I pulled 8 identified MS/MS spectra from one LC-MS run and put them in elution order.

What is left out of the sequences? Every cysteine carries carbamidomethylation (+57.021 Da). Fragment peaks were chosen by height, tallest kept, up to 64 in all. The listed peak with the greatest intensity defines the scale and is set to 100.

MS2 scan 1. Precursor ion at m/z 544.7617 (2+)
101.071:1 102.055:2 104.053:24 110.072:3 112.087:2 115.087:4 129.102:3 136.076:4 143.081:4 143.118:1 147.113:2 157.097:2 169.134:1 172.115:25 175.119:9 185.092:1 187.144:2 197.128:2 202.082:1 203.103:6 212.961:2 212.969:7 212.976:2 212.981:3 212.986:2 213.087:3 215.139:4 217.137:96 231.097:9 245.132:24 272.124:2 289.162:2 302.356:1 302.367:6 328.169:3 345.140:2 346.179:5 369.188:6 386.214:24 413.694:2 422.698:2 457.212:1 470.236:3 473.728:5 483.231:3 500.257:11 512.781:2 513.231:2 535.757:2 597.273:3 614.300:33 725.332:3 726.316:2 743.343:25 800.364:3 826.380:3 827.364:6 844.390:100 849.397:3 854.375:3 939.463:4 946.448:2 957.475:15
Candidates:
* MLTENNPNR, firm, 99%
Formula: C43H73N15O16S
Calculated monoisotopic mass: 1087.5080 Da
Order not shown by the fragments: none
Fragment annotation:
y1	175.119
y2	289.162
y3	386.214
y4	500.257
y5	614.300
y6	743.343
y7	844.390
y7^2	422.698
y8	957.475
b2	245.132
b3	346.179
b7	800.364
y3-NH3	369.188
y4-NH3	483.231
y5-NH3	597.273
y6-H2O	725.332
y6-NH3	726.316
y7-H2O	826.380
y7-NH3	827.364
y7-H2O^2	413.694
y8-H2O	939.463
y8-H2O^2	470.236
b3-H2O	328.169
b4-H2O	457.212
a2	217.137
p-H2O^2	535.757
internal-LT-CO	187.144
internal-LT-H2O	197.128
internal-TE-CO	203.103
internal-TE-H2O	213.087
internal-LT	215.139
internal-TE	231.097
internal-TEN	345.140
immonium E	102.055
immonium M	104.053
immonium R-NH3	112.087

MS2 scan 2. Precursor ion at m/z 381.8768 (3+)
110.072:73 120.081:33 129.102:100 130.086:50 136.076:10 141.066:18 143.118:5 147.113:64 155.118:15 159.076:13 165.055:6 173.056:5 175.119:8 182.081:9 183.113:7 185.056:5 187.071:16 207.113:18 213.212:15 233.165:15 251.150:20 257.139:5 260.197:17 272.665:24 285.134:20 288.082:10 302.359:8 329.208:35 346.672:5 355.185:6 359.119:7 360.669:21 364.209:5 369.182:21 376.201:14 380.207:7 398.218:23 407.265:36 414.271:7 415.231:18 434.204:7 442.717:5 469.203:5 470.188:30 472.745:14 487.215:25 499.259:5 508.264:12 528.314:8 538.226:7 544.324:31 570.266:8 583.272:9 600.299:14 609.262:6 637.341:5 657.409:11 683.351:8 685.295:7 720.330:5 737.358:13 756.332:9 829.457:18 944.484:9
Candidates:
* KADGDLHFIK, firm, 99%
Formula: C52H82N14O15
Calculated monoisotopic mass: 1142.6084 Da
Order not shown by the fragments: G4-D5
Fragment annotation:
y1	147.113
y2	260.197
y3	407.265
y4	544.324
y4^2	272.665
y5	657.409
y5^2	329.208
y7	829.457
y7^2	415.231
y8	944.484
y8^2	472.745
y9^2	508.264
b5	487.215
b6	600.299
b7	737.358
b7^2	369.182
b8^2	442.717
b9^2	499.259
y1-H2O	129.102
y1-NH3	130.086
b2-NH3	183.113
b5-H2O	469.203
b5-NH3	470.188
b6-NH3	583.272
b7-NH3	720.330
b7-NH3^2	360.669
b8-NH3^2	434.204
p-NH3^3	376.201
internal-AD-CO	159.076
internal-DG	173.056
internal-AD	187.071
internal-LH	251.150
internal-HF-CO	257.139
internal-HF	285.134
internal-DGD	288.082
internal-ADGD	359.119
internal-LHF	398.218
immonium H	110.072
immonium F	120.081

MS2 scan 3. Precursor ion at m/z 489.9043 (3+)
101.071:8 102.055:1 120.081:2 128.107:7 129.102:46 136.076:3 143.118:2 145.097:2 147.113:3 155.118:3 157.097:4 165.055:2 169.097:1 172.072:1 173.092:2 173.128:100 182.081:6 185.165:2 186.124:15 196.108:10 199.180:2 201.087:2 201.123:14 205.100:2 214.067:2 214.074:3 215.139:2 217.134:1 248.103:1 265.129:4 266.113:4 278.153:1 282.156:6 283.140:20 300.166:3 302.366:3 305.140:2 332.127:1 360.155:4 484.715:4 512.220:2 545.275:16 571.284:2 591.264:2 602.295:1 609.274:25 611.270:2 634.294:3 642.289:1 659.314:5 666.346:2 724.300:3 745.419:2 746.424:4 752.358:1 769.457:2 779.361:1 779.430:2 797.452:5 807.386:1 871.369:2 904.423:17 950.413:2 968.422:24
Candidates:
* TVNGKPFDPSM[+15.9949]MK, good, 90%
* TVNGKPFDPSMM[+15.9949]K, speculative, 10%
Same sequence; the site is what is uncertain.
Formula: C63H102N16O20S2
Calculated monoisotopic mass: 1466.6898 Da
Order not shown by the fragments: T1-V2, N3-K5, S10-M11
Fragment annotation (first sequence):
y1	147.113
y2	278.153
y4	512.220
y5	609.274
y5^2	305.140
y6	724.300
y7	871.369
y8	968.422
y8^2	484.715
y11^2	634.294
b2	201.123
y1-H2O	129.102
y4-NH3^2	248.103
y5-CH4SO	545.275
y5-H2O	591.264
y8-CH4SO	904.423
y8-H2O	950.413
y11-CH4SO^2	602.295
a2	173.128
internal-NG	172.072
internal-GK	186.124
internal-NGK	300.166
internal-PSM[+15.9949]	332.127
internal-PFD	360.155
immonium F	120.081

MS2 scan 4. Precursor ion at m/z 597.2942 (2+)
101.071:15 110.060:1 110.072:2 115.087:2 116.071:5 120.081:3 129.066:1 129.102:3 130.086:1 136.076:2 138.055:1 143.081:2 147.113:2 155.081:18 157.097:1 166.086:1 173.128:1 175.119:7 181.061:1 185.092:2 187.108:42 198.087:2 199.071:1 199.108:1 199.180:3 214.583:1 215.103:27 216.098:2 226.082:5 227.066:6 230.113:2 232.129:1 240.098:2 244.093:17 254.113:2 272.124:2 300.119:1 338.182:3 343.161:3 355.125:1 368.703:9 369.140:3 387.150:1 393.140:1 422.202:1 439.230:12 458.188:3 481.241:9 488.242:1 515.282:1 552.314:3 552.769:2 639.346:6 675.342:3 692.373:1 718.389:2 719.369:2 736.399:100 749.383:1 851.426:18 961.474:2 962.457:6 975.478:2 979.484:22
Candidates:
* AE[+14.0157]QDPSITYR, good, 90%
Formula: C51H80N14O19
Calculated monoisotopic mass: 1192.5724 Da
Order not shown by the fragments: A1-E2
Fragment annotation:
y1	175.119
y2	338.182
y3	439.230
y4	552.314
y5	639.346
y6	736.399
y6^2	368.703
y7	851.426
y8	979.484
b2	215.103
b3	343.161
b4	458.188
y3-NH3	422.202
y6-H2O	718.389
y6-NH3	719.369
y8-H2O	961.474
y8-NH3	962.457
y8-H2O^2	481.241
y9-H2O^2	552.769
a2	187.108
internal-PS-CO	157.097
internal-PS	185.092
internal-QD-CO	216.098
internal-QD	244.093
internal-E[+14.0157]Q-H2O	254.113
internal-E[+14.0157]Q	272.124
internal-DPS	300.119
internal-E[+14.0157]QD-H2O	369.140
internal-E[+14.0157]QD	387.150
immonium Q	101.071
immonium Y	136.076

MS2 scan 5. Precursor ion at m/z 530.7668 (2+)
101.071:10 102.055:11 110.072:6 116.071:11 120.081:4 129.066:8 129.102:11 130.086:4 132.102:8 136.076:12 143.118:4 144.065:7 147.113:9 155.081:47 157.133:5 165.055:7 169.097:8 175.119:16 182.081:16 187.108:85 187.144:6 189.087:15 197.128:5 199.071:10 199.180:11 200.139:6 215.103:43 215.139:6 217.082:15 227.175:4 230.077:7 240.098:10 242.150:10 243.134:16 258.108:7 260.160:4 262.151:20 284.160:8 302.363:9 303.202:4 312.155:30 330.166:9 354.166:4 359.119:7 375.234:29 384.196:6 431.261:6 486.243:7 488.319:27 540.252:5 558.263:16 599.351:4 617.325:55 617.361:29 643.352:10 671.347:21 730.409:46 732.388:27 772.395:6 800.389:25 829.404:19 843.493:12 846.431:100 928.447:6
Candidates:
* AE[+14.0157]NDEILSR, good, 90%
Formula: C43H73N13O18
Calculated monoisotopic mass: 1059.5197 Da
Order not shown by the fragments: A1-E2
Fragment annotation:
y1	175.119
y2	262.151
y3	375.234
y4	488.319
y5	617.361
y6	732.388
y7	846.431
b2	215.103
y5-H2O	599.351
y7-NH3	829.404
y8-H2O^2	486.243
a2	187.108
internal-IL-CO	199.180
internal-EI-CO	215.139
internal-IL	227.175
internal-ND	230.077
internal-E[+14.0157]N-H2O	240.098
internal-EI	243.134
internal-E[+14.0157]N	258.108
internal-NDE	359.119
immonium E	102.055

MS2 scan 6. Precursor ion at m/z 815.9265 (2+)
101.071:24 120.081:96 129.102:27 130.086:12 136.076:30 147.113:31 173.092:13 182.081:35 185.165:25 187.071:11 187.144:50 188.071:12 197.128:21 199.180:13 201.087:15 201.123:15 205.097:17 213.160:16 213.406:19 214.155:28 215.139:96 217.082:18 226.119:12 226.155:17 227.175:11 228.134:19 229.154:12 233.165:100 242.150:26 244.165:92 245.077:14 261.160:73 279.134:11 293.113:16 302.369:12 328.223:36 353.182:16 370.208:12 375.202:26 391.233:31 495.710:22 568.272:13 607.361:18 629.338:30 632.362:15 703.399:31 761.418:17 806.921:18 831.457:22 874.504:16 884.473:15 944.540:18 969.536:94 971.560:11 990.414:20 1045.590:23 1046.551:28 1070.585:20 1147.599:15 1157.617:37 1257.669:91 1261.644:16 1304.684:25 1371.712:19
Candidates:
* QLQNTGDLGEALFPK, firm, 99%
Formula: C72H115N19O24
Calculated monoisotopic mass: 1629.8362 Da
Order not shown by the fragments: Q1-L2, G6-D7, G9-L12
Fragment annotation:
y1	147.113
y2	244.165
y3	391.233
y7	761.418
y8	874.504
y10	1046.551
y11	1147.599
y12	1261.644
b2	242.150
b3	370.208
y1-H2O	129.102
y1-NH3	130.086
y2-H2O	226.155
b3-NH3	353.182
b5-NH3	568.272
a1	101.071
a2	214.155
p-H2O^2	806.921
immonium F	120.081

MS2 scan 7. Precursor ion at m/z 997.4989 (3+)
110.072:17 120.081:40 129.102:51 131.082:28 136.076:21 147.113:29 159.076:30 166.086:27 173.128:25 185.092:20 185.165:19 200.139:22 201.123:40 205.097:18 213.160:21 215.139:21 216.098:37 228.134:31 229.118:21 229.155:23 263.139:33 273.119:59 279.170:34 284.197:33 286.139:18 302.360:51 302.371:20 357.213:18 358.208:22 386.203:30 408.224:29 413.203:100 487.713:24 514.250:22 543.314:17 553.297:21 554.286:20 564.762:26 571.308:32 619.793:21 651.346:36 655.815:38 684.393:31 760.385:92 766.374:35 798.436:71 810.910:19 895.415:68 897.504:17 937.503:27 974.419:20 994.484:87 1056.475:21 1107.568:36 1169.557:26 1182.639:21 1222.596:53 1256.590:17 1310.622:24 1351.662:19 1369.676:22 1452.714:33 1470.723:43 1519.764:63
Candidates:
* SANLEQFEHISLTPSLDIVEDKDNFK via the M+1 peak, firm, 99%
Formula: C132H205N33O46
Calculated monoisotopic mass: 2988.4716 Da
Order not shown by the fragments: S1-A2, E5-H9, P14-L16, K22-D23, N24-F25
Fragment annotation:
y1	147.113
y3	408.224
y5	651.346
y6	766.374
y7	895.415
y8	994.484
y9	1107.568
y9^2	554.286
y10	1222.596
y13	1519.764
y13^2	760.385
y14^2	810.910
b2	159.076
b3	273.119
b4	386.203
b9	1056.475
b10	1169.557
b11	1256.590
b12	1369.676
b13	1470.723
y1-H2O	129.102
b11-H2O^2	619.793
b12-H2O	1351.662
b13-H2O	1452.714
a2	131.082
a4	358.208
internal-IS-CO	173.128
internal-PS	185.092
internal-IV-CO	185.165
internal-NL-CO	200.139
internal-IS	201.123
internal-IV	213.160
internal-LT	215.139
internal-NL	228.134
internal-LD	229.118
internal-TPS	286.139
internal-PSLD	413.203
immonium H	110.072
immonium F	120.081

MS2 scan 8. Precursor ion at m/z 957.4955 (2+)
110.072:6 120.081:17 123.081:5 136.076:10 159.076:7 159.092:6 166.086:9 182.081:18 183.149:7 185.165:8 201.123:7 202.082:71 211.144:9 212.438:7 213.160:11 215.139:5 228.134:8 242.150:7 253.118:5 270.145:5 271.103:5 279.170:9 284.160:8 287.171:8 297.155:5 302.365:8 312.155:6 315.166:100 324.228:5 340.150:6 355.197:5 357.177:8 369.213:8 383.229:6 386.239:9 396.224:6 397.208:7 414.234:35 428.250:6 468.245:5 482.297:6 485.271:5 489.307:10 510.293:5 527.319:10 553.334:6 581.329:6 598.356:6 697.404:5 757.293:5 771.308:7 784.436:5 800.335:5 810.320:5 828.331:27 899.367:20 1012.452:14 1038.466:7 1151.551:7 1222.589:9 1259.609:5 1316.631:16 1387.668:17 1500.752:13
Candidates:
* SNLVLAGGTDAMSHAPLLF, firm, 98%
Formula: C85H136N22O26S
Calculated monoisotopic mass: 1912.9717 Da
Order not shown by the fragments: S1-N2, G8-M12, H14-A15, P16-L17
Fragment annotation:
y1	166.086
y2	279.170
y4	489.307
y6	697.404
y7	784.436
y12	1259.609
y13	1316.631
y14	1387.668
y15	1500.752
b2	202.082
b3	315.166
b4	414.234
b5	527.319
b6	598.356
b3-H2O	297.155
b4-H2O	396.224
b4-NH3	397.208
b5-NH3	510.293
b6-NH3	581.329
a3	287.171
a4	386.239
internal-GT	159.076
internal-PL-CO	183.149
internal-LV-CO	185.165
internal-PL	211.144
internal-LV	213.160
internal-NL	228.134
internal-LAG	242.150
internal-PLL	324.228
immonium H	110.072
immonium F	120.081

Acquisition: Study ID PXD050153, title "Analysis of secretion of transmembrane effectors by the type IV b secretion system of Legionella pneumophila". Source species: Legionella pneumophila. The protease here was trypsin. Mass spectrometer Q Exactive, fragmentation HCD.